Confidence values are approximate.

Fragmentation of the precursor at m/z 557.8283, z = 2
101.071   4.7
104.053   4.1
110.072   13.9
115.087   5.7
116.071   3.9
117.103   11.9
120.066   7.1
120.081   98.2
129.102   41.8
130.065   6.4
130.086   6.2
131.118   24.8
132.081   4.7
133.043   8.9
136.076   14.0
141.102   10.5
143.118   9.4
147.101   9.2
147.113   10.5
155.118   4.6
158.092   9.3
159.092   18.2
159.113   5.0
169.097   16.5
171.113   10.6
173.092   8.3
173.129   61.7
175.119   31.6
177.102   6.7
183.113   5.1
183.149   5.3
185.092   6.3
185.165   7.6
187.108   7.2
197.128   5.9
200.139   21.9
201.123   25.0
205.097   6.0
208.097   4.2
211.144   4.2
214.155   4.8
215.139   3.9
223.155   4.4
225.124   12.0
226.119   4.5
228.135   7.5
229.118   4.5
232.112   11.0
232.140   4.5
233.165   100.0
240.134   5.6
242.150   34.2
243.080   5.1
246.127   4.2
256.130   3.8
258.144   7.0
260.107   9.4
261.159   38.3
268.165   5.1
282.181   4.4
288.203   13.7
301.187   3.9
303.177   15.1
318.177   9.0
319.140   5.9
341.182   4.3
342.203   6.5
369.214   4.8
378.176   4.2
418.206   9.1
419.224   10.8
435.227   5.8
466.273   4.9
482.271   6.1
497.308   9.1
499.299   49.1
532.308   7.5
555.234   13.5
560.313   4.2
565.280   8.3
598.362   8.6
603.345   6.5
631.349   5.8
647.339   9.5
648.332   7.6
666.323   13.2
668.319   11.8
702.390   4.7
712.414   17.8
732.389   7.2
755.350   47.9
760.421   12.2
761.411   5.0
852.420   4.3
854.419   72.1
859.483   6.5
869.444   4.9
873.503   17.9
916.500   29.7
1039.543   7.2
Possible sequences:
#1 LQLLDLTGNK, high, 90%
Formula: C49H87N13O16
Calculated monoisotopic mass: 1113.6394 Da
Mass error: +2.4 ppm
Cleavages seen: 8 of 9
Protein match: Uncharacterized protein (CHLRE_03g205697v5, A0A2K3DZT4)
Protein's organism: Chlamydomonas reinhardtii
Precursor neutral mass: 1113.642 Da
Order not fixed by the main ion series: L1-Q2
Interpreted peaks: 101.071 = immonium Q, 129.102 = y1-H2O, 130.086 = y1-NH3, 147.113 = y1, 214.155 = a2, 225.124 = b2-NH3, 242.150 = b2, 258.144 = y5-NH3++, 261.159 = y2, 318.177 = y3, 419.224 = y4, 532.308 = y5, 647.339 = y6, 760.421 = y7, 873.503 = y8
Further peaks fit a co-eluting peptide: FIVSLC[Carbamidomethyl]YGR (2+, m/z 557.79): 175.119 = y1, 232.140 = y2, 555.234 = y4, 668.319 = y5, 755.350 = y6, 854.419 = y7

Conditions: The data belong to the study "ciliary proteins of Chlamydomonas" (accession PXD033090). The sample was sourced from Chlamydomonas reinhardtii. The study asks how different transition zone proteins control the protein composition of cilia in Chlamydomonas reinhardtii. Cilia were isolated from wild type and three transition zone mutants (tctn1, cep290, nphp4) and profiled by label-free proteomics. The sample: strain: 21gr (CC-1690, mt+); genotype: wild type; material: cilia. Digestion protease: trypsin. Mass spectrometer: Q Exactive HF. Fragmentation method: HCD.